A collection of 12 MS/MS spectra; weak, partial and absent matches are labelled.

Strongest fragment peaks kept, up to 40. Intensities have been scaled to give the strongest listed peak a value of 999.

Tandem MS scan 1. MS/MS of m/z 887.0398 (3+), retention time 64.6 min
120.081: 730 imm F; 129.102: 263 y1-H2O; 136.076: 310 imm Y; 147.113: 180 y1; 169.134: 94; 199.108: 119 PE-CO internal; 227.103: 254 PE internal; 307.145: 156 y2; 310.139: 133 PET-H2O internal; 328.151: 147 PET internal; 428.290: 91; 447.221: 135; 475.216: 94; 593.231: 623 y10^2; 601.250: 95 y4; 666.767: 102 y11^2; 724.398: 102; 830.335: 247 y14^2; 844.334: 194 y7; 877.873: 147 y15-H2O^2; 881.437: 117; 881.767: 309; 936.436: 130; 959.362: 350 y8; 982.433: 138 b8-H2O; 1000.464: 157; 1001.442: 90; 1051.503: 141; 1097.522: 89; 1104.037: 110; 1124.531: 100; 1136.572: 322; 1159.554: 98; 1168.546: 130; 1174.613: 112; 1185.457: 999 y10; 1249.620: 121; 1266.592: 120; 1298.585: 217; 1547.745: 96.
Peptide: GETYC[+57.0215]LYLPETFPEDGGEYMC[+57.0215]K
Posterior probability: 0.90
Elemental formula: C117H167N25O40S3
Error: +0.4 ppm

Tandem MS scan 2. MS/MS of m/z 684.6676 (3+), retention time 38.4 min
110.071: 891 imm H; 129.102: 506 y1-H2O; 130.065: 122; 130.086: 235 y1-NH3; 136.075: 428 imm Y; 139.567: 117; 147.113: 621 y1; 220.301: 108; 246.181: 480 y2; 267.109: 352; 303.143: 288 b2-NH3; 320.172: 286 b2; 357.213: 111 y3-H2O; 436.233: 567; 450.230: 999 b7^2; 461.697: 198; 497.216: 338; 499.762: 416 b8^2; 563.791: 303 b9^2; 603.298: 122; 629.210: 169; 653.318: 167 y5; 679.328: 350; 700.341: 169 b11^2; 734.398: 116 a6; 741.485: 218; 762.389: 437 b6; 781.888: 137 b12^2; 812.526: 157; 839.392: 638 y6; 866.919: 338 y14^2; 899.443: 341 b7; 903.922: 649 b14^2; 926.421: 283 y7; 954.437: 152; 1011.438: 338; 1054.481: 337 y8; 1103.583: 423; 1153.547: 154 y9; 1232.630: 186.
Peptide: YRPPTFHVQSWYDEVK
Posterior probability: 0.99
Elemental formula: C97H134N24O26
Error: -4.4 ppm

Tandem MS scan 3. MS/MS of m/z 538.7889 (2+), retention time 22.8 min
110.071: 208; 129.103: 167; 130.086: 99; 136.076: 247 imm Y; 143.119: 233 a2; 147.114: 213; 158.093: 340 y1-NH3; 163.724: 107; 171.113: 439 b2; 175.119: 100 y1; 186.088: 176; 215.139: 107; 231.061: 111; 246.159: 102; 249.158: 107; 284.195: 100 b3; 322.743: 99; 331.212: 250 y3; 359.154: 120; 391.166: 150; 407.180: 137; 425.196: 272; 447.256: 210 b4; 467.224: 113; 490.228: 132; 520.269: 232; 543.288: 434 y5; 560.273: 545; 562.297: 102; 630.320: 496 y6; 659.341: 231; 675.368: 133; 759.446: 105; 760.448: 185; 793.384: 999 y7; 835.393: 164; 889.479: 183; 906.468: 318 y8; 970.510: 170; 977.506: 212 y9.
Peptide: VAIYSPDGVR
Posterior probability: 0.99
Elemental formula: C48H77N13O15
Error: -2.7 ppm

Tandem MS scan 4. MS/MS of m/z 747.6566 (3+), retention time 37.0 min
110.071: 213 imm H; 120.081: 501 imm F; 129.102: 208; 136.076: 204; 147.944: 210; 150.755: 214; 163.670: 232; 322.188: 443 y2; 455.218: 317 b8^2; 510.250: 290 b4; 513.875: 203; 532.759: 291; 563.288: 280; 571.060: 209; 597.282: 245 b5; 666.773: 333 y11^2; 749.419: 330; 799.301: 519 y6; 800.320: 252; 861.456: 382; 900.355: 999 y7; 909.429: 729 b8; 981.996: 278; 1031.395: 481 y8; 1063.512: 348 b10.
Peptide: C[+57.0215]IVHSPTNPGFMTC[+57.0215]SDDFR
Posterior probability: 0.90
Elemental formula: C94H141N27O31S3
Error: +1.4 ppm

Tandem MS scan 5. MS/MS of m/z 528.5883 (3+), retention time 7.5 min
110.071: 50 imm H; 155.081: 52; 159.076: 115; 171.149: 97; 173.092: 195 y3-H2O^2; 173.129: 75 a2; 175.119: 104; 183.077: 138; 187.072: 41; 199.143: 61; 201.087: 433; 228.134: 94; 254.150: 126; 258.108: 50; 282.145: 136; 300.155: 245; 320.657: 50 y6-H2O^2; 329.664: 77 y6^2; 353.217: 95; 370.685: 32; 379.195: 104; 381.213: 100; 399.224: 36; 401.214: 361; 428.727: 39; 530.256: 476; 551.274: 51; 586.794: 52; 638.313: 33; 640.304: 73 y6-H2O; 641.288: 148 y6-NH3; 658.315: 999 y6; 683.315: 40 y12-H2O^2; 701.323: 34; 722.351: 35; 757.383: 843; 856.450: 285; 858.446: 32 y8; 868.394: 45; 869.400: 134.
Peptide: SLQEHMSIHTGESK
Posterior probability: 0.60
Also possible: another sequence or form, probability 0.40

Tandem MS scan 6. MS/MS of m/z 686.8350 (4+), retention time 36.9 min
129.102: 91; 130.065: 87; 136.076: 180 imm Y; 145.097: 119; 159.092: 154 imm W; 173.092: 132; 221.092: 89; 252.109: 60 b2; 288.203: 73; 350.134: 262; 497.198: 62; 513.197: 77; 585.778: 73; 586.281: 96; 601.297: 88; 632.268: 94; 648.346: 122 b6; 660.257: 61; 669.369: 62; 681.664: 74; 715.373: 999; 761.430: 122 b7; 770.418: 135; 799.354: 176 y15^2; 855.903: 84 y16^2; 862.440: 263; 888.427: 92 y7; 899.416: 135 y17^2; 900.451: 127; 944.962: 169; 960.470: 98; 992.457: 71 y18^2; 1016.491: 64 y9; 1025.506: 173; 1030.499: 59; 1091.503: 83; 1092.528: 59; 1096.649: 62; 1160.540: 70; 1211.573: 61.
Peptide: NHPSVIIWSLGNESGHGANHDALYR
Posterior probability: 0.90
Elemental formula: C120H178N38O37
Error: -3.9 ppm

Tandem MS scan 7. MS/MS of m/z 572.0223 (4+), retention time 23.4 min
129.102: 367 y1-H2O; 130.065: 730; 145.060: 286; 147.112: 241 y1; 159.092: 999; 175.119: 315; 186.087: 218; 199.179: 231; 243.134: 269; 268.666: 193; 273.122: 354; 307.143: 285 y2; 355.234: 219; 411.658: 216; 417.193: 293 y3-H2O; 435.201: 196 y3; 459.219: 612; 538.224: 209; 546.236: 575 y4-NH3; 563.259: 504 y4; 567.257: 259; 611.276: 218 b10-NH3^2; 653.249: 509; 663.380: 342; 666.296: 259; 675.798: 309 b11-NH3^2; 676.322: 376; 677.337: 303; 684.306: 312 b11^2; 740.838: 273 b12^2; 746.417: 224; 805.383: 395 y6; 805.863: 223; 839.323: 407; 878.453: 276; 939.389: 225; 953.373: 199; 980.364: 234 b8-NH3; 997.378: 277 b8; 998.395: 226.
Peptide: QDHEQETEKLELEIQQC[+57.0215]K
Posterior probability: 0.90
Elemental formula: C94H153N27O37S
Error: -1.8 ppm

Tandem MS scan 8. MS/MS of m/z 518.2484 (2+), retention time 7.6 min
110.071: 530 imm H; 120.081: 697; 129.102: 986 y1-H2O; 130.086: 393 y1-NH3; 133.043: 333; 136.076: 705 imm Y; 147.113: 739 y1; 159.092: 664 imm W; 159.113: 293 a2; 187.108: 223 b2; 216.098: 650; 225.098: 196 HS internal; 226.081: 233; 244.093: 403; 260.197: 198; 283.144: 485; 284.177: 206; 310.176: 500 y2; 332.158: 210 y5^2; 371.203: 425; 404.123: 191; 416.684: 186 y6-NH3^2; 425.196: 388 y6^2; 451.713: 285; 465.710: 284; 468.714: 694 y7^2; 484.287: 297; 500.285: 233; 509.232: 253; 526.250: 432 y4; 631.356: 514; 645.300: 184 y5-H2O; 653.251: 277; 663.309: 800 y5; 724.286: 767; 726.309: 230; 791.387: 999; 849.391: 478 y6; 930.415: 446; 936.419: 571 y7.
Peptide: VSWHSEYK
Posterior probability: 0.99
Elemental formula: C48H66N12O14
Error: +0.1 ppm

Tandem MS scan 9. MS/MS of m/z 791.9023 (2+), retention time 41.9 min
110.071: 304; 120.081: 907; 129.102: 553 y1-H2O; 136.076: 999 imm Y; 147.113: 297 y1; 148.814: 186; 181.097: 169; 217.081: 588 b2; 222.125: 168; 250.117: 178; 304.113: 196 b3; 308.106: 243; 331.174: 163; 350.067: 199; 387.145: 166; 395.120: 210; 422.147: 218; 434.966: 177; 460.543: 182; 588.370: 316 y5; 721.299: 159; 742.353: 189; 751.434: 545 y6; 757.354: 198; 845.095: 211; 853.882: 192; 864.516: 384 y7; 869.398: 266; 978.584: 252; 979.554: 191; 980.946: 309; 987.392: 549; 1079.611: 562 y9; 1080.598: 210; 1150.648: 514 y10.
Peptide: TDSEATNIYLQLSK
Posterior probability: 0.99
Elemental formula: C68H111N17O26
Error: +0.9 ppm

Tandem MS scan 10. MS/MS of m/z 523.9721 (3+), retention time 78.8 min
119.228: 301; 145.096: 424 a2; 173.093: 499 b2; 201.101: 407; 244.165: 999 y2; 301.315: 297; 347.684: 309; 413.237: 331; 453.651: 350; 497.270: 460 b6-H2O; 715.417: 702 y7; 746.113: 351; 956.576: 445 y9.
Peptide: ATAATVVLQAMGLVPK
Posterior probability: 0.90
Elemental formula: C70H124N18O20S
Error: -1.0 ppm

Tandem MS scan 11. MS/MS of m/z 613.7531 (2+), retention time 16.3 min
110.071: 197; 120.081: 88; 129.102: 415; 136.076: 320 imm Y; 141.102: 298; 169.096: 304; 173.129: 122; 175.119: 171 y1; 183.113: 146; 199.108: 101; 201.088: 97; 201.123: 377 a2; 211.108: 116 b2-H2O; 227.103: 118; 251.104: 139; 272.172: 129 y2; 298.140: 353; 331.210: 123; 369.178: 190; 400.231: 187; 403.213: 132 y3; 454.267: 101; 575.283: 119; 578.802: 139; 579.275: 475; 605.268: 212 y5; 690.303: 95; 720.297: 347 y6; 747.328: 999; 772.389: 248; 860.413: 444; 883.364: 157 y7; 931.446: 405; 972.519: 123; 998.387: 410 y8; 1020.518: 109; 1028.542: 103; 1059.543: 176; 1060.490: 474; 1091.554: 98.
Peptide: EVDYDSDMPR
Posterior probability: 0.99
Elemental formula: C50H75N13O21S
Error: -0.4 ppm

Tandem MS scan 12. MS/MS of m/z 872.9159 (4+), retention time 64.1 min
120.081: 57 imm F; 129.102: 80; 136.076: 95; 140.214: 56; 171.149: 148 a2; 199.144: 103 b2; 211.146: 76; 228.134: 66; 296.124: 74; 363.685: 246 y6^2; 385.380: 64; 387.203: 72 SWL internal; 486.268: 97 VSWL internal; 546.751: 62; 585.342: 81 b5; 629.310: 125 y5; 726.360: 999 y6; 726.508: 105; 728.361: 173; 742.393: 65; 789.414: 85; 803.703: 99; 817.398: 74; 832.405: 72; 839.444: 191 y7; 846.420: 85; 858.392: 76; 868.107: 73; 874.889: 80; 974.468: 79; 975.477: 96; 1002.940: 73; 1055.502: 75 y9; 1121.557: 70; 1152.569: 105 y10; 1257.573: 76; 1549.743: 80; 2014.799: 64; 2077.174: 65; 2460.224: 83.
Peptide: VVSWLVSAEGSHPDPAPFC[+57.0215]ADNPSELPPPMER
Posterior probability: 0.60
Also possible: another sequence or form, probability 0.40

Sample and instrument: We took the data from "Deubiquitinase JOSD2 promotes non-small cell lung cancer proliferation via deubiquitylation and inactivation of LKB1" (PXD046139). Sample organism: Homo sapiens. The study asks how the deubiquitinase JOSD2 promotes non-small cell lung cancer growth, and it identifies LKB1 as a substrate whose kinase activity JOSD2 suppresses. The sample: material: cell lysate affinity pull-down. The proteins had been digested by trypsin. These are HCD spectra acquired on Q Exactive Plus.